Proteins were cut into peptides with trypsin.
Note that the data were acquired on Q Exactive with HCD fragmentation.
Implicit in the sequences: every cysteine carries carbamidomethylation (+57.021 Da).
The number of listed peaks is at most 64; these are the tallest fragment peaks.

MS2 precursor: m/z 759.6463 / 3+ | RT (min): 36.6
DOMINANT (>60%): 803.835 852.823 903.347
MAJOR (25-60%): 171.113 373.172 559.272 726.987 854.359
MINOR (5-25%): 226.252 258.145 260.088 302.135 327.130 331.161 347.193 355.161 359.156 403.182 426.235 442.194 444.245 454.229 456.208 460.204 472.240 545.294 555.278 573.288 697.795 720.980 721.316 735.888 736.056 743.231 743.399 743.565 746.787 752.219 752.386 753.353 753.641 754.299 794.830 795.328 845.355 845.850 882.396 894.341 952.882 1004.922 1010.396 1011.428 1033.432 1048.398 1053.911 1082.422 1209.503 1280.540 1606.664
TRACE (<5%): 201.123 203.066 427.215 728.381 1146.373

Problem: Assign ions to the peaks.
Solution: y3 +AEK = 347.193; y5 +PD = 559.272; y7 +GH = 753.353; y8 +E = 882.396; y13++ = 746.787; y15++ +PD = 852.823; y16++ +T = 903.347; y17++ +V = 952.882; y18++ +D = 1010.396; y19++ +S = 1053.911; y20++ +G = 1082.422; b2 +LG = 171.113; b3 +S = 258.145; b4 +D = 373.172; b5 +V = 472.240; b6 +T = 573.288; y11-H3PO4 = 1209.503; y12-H3PO4 = 1280.540; y13-H3PO4++ = 697.795; y15-H3PO4 = 1606.664; y15-H3PO4++ = 803.835; y16-H3PO4++ = 854.359; y16-H2O++ = 894.341; y19-H3PO4++ = 1004.922; y20-H3PO4++ = 1033.432; b4-H2O = 355.161; b5-H2O = 454.229; b6-H2O = 555.278; a5 = 444.245; a6 = 545.294; p-H3PO4+++ = 726.987; p-H2O+++ = 753.641; internal VT = 201.123; internal SD = 203.066; internal GSD = 260.088; internal SDV = 302.135; internal PDN = 327.130; internal GSDV = 359.156; internal SDVT = 403.182

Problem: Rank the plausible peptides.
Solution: LGSDVTPDNAS(ph)EEEGHPDAEK (0.99)

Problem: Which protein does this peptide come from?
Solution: Rab-GAP TBC domain-containing protein (AXX17_At3g49570, A0A178V6P5), residues 111 to 131; number of other genes with the same peptide: 6.